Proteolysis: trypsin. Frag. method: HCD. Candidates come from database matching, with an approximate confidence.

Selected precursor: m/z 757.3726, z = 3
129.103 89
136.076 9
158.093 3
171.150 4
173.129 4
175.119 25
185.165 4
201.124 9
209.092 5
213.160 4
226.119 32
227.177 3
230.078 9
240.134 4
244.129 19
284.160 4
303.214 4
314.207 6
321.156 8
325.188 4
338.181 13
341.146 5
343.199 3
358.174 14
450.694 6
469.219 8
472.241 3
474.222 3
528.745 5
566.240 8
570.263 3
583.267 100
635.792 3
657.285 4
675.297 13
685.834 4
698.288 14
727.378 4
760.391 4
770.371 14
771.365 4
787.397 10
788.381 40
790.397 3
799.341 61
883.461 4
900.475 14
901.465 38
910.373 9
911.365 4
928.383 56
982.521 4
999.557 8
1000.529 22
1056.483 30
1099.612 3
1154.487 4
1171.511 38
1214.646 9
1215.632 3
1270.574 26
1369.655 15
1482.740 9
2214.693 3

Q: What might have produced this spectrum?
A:
  KGGDQ[+0.9840]TSLLVVDKETDNMYR, 0.99

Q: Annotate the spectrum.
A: 175.119 -> y1 +R, 338.181 -> y2 +Y, 469.219 -> y3 +M, 583.267 -> y4 +N, 698.288 -> y5 +D, 799.341 -> y6 +T, 928.383 -> y7 +E, 1056.483 -> y8 +K, 528.745 -> y8²⁺, 1171.511 -> y9 +D, 1270.574 -> y10 +V, 635.792 -> y10²⁺, 1369.655 -> y11 +V, 1482.740 -> y12 +L, 358.174 -> b4, 675.297 -> b7 +Q[+0.9840]TS, 788.381 -> b8 +L, 901.465 -> b9 +L, 1000.529 -> b10 +V, 1099.612 -> b11 +V, 1214.646 -> b12 +D, 158.093 -> y1-NH3, 321.156 -> y2-NH3, 566.240 -> y4-NH3, 910.373 -> y7-H2O, 911.365 -> y7-NH3, 1154.487 -> y9-NH3, 226.119 -> b3-NH3, 341.146 -> b4-NH3, 570.263 -> b6-H2O, 657.285 -> b7-H2O, 770.371 -> b8-H2O, 771.365 -> b8-NH3, 883.461 -> b9-H2O, 982.521 -> b10-H2O, 727.378 -> b14-H2O²⁺, 760.391 -> a8, 173.129 -> int SL-CO, 185.165 -> int LV-CO, 201.124 -> int SL, 213.160 -> int LV, 227.177 -> int LL, 230.078 -> int DN, 244.129 -> int DK, 314.207 -> int SLL, 343.199 -> int VDK, 472.241 -> int VDKE, 474.222 -> int DKET, 136.076 -> imm. Y

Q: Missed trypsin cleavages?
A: missed=2; after K1 and K13.

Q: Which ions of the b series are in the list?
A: b4, b7, b8, b9, b10, b11 and b12.

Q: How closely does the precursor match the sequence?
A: Against the calculated m/z of 757.3705, the error is +2.8 ppm.